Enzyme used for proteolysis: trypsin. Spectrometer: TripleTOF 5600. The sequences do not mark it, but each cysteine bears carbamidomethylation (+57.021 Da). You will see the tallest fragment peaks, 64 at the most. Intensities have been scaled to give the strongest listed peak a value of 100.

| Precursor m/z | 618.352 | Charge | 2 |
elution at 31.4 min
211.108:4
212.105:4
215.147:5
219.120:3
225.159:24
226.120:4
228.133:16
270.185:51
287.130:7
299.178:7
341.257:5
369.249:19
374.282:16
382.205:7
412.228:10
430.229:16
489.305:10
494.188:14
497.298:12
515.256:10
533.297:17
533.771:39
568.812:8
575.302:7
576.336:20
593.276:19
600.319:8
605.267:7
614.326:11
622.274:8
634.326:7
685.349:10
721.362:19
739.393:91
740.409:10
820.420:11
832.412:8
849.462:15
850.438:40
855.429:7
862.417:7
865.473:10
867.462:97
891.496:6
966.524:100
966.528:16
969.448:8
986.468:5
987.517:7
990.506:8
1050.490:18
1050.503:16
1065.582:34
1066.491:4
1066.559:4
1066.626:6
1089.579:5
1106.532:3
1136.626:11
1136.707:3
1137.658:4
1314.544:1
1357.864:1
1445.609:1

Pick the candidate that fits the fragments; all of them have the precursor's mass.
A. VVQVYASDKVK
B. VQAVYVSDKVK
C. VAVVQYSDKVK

Answer: C

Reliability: very high
Explained peaks:
| m/z | ion |
|---|---|
| 228.133 | VQ internal |
| 270.185 | b_3 |
| 369.249 | b_4 |
| 374.282 | y_3 |
| 430.229 | SDKV internal |
| 489.305 | y_4 |
| 494.188 | QYSD internal |
| 497.298 | b_5 |
| 533.297 | y_9++ |
| 568.812 | y_10++ |
| 576.336 | y_5 |
| 739.393 | y_6 |
| 849.462 | y_7-H2O |
| 850.438 | y_7-NH3 |
| 862.417 | b_8 |
| 867.462 | y_7 |
| 966.524 | y_8 |
| 990.506 | b_9 |
| 1065.582 | y_9 |
| 1089.579 | b_10 |
| 1136.626 | y_10 |